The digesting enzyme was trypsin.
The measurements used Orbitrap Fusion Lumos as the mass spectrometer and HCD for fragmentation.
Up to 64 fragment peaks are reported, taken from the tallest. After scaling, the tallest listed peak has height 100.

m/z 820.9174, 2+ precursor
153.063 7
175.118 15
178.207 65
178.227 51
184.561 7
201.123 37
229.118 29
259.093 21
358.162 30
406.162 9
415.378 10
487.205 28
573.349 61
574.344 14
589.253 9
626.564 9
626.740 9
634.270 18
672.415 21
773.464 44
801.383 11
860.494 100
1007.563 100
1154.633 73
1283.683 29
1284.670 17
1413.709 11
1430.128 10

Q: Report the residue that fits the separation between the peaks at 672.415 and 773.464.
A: For a gap of 101.049, the match is threonine (T), with residue mass 101.048.

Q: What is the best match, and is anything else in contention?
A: DLEEFFSTVGK(+114.04)VR
How sure: confident

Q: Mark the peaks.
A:
175.118  y1
573.349  y4
672.415  y5
773.464  y6
860.494  y7
1007.563  y8
1154.633  y9
1283.683  y10
229.118  b2
358.162  b3
487.205  b4
634.270  b5
201.123  a2
259.093  internal EE
406.162  internal EEF

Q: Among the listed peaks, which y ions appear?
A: y1, y4, y5, y6, y7, y8, y9 and y10.

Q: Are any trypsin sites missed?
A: There are none.

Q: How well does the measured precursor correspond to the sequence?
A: The deviation from the calculated m/z of 820.9176 is -0.2 ppm.

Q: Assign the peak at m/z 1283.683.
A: At m/z 1283.683: y10, corresponding to the last 10 residues (EFFSTVGKVR), charge 1+.